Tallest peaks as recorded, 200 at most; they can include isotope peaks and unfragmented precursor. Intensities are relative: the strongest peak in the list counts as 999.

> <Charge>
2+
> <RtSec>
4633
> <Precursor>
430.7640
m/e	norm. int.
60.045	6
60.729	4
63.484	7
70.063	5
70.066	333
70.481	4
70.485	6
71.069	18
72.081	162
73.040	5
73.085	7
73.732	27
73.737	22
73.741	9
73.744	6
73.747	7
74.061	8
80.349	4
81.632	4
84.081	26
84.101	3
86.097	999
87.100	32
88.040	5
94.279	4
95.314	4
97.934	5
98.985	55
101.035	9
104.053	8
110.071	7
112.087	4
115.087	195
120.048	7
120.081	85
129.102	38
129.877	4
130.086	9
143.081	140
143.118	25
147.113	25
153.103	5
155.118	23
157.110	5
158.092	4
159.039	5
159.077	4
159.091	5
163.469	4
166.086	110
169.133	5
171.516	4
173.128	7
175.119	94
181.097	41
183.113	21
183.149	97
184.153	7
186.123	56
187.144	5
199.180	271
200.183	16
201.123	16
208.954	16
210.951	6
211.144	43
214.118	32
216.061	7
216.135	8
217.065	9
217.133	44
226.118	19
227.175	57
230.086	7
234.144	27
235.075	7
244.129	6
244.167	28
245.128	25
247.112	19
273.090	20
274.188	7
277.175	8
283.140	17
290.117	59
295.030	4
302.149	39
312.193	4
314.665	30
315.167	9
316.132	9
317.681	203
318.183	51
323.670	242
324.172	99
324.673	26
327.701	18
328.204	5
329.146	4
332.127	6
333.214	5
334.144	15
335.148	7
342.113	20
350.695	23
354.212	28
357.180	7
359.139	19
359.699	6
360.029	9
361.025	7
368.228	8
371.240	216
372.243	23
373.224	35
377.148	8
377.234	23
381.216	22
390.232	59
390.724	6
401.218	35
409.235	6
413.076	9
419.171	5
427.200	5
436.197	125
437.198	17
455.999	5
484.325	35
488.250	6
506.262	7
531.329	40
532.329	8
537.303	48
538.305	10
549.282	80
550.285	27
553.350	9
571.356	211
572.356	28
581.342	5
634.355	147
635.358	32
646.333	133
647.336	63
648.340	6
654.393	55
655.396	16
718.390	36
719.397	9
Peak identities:
86.097: imm(L/I)
70.066: imm(P)
199.180: a2
317.681: y6++
72.081: imm(V)
634.355: y6
183.149: internal LP-CO
120.081: imm(F)
390.232: y4
227.175: b2
318.183: y6++ iso1
537.303: y5
217.133: internal PF-CO
211.144: internal LP
302.149: internal PFG
129.102: y1-H2O
401.218: internal PFGV
87.100: imm(L/I) iso1
635.358: y6 iso1
234.144: y2
84.081: imm(K-NH3)
147.113: y1
245.128: internal PF
226.118: internal GVS-H2O
71.069: imm(P) iso1
200.183: a2 iso1
538.305: y5 iso1
130.086: y1-NH3
216.135: y2-H2O
184.153: internal LP-CO iso1
73.085: imm(V) iso1
488.250: internal PFGVS
60.045: imm(S)
244.129: internal GVS
333.214: y3
Candidate: LLPFGVSK
Estimated confidence: 95%
Not ruled out: nothing close
Modified residues: none; Explained intensity: 49%; Bond coverage: 6 of 7; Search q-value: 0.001; Source protein: Glyoxylate reductase/hydroxypyruvate reductase (NEMVEDRAFT_v1g159915, A7RL06); Taxon: Nematostella vectensis; Precursor neutral mass: 859.513 Da

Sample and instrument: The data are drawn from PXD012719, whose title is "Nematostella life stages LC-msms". The analysed material came from Nematostella vectensis. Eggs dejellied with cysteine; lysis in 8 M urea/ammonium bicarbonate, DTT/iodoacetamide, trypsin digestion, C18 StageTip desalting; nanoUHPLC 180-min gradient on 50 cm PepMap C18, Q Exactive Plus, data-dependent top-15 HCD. The peptides result from digestion with trypsin. The technique used to fragment the peptides was HCD.